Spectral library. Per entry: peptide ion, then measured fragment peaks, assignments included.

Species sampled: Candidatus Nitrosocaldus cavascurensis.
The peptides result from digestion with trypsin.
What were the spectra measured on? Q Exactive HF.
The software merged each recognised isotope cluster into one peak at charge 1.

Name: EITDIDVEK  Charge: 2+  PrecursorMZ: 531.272
<pre>
74.061 [357] "T immonium"
84.045 [115] "E-H2O immonium"
84.081 [569] "K-NH3 immonium"
86.097 [960] "L/I immonium"
100.112 [61]
101.107 [52] "K immonium"
102.055 [142] "a1"
110.071 [262]
120.081 [234]
129.066 [147]
129.102 [734] "y1-H2O"
130.086 [174] "y1-NH3"
136.076 [122]
143.118 [118]
147.113 [384] "y1"
158.964 [53]
171.076 [62]
175.119 [145]
185.165 [62]
186.123 [60]
189.087 [90] "int TD-CO"
197.128 [532]
201.123 [109] "int DI-CO"
204.134 [175]
215.139 [999] "a2"
217.082 [227] "int TD"
225.123 [115] "b2-H2O"
229.118 [87] "int DI"
234.145 [91]
243.134 [156] "b2"
253.093 [72]
258.145 [134] "y2-H2O"
272.171 [529]
276.155 [209] "y2"
298.921 [90]
303.202 [114]
312.155 [69] "int ITD-H2O"
326.170 [119] "b3-H2O"
330.165 [101] "int ITD"
344.145 [110] "int DID"
366.140 [58]
368.197 [55]
375.223 [170] "y3"
410.207 [49] "y7^2"
423.187 [68]
423.699 [66]
441.197 [60] "b4-H2O"
445.192 [189] "int TDID"
490.250 [389] "y4"
544.263 [72]
562.238 [75]
581.340 [166]
603.334 [488] "y5"
618.225 [57]
632.359 [111]
680.407 [138]
718.360 [456] "y6"
745.444 [118]
746.320 [191]
799.477 [54]
819.409 [770] "y7"
827.477 [91]
1060.612 [429]
1174.545 [53]
</pre>
Confidence: firm, 99%

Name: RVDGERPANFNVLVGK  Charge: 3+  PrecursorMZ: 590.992
<pre>
129.102 [173] "y1-H2O"
130.086 [68] "y1-NH3"
136.076 [114]
142.123 [180]
147.113 [137] "y1"
152.107 [37] "y3^2"
169.134 [35]
186.124 [58] "y2-H2O"
187.144 [442]
197.128 [53]
204.134 [268] "y2"
215.139 [238]
217.082 [51]
229.118 [31]
251.103 [59]
279.097 [57]
303.202 [101] "y3"
310.176 [450]
312.155 [77]
330.166 [89]
371.203 [153] "b3"
380.145 [101]
424.221 [41]
425.202 [140]
442.161 [40]
465.234 [30]
508.239 [37]
515.213 [36]
525.198 [44]
525.266 [77]
526.250 [155]
543.208 [80]
688.330 [73]
689.314 [174]
713.251 [31]
713.370 [43] "b6"
759.284 [41]
851.394 [83]
852.380 [252]
949.393 [49]
966.420 [158]
967.408 [560]
995.501 [59] "b9"
1050.443 [76]
1067.469 [130]
1068.456 [499]
1070.388 [56]
1098.566 [31]
1142.571 [64] "b10"
1239.586 [33] "b11-NH3"
1256.613 [391] "b11"
1327.687 [300] "a12"
1338.654 [52] "b12-NH3"
1355.681 [561] "b12"
1400.767 [67] "y13"
1440.770 [195] "a13"
1451.741 [38] "b13-NH3"
1468.766 [792] "b13"
1539.838 [120] "a14"
1567.832 [281] "b14"
1624.854 [141] "b15"
1642.863 [76]
1753.939 [70]
1770.960 [999] "prec"
</pre>
Confidence: firm, 99%